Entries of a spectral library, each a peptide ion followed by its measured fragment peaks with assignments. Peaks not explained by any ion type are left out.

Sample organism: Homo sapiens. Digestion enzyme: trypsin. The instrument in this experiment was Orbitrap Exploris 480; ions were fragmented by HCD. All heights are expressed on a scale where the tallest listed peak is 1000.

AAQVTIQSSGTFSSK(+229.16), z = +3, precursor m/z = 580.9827
[115.087, 185] (a2)
[120.081, 739] (Imm-F)
[143.082, 220] (b2)
[187.144, 108] (internal TI-28)
[200.103, 72] (internal AQ)
[215.138, 77] (internal TI)
[230.170, 679] (whole tag)
[271.141, 274] (b3)
[370.211, 61] (b4)
[376.276, 539] (y1)
[453.249, 106] (b5-18)
[463.307, 602] (y2)
[471.261, 66] (b5)
[532.329, 67] (y3-18)
[550.339, 1000] (y3)
[679.392, 58] (y4-18)
[697.410, 321] (y4)
[798.459, 84] (y5)
[1011.529, 100] (y8-18)
[1029.554, 64] (y8)
Estimated confidence: 99%

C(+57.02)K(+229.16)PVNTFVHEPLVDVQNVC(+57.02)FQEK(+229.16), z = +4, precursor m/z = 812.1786
[110.071, 818] (Imm-H)
[120.081, 629] (Imm-F)
[133.043, 257] (a1)
[230.170, 1000] (whole tag)
[243.108, 125] (internal QN)
[267.109, 111] (internal HE)
[376.276, 924] (y1)
[425.241, 225] (internal PLVD)
[487.302, 105] (y2-18)
[505.319, 687] (y2)
[518.296, 440] (b2)
[616.353, 220] (y3-17)
[633.379, 636] (y3)
[656.857, 257] (b9(2+))
[657.353, 285] (b9(2+) 13C)
[721.378, 904] (b10(2+))
[769.904, 153] (b11(2+))
[770.406, 274] (b11(2+) 13C)
[780.444, 615] (y4)
[826.446, 288] (b12(2+))
[828.457, 110] (b5)
[875.984, 190] (b13(2+))
[923.458, 130] (y5-17)
[933.495, 925] (b14(2+))
[940.476, 775] (y5)
[983.027, 217] (b15(2+))
[1039.551, 147] (y6)
[1047.055, 104] (b16(2+))
[1076.571, 171] (b7)
[1104.070, 108] (b17(2+))
[1153.596, 146] (y7)
[1175.649, 373] (b8)
[1312.698, 99] (b9)
[1441.752, 176] (b10)
Estimated confidence: 99%

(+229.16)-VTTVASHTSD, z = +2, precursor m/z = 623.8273
[110.071, 1000] (Imm-H)
[221.076, 22] (y2)
[230.170, 155] (whole tag)
[301.244, 34] (a1)
[329.238, 51] (b1)
[430.285, 30] (b2)
[441.172, 38] (y4-18)
[513.327, 24] (b3-18)
[531.334, 105] (b3)
[602.411, 22] (a4)
[612.391, 24] (b4-18)
[630.402, 115] (b4)
[701.439, 173] (b5)
[760.477, 23] (a6)
[788.471, 200] (b6)
Estimated confidence: 99%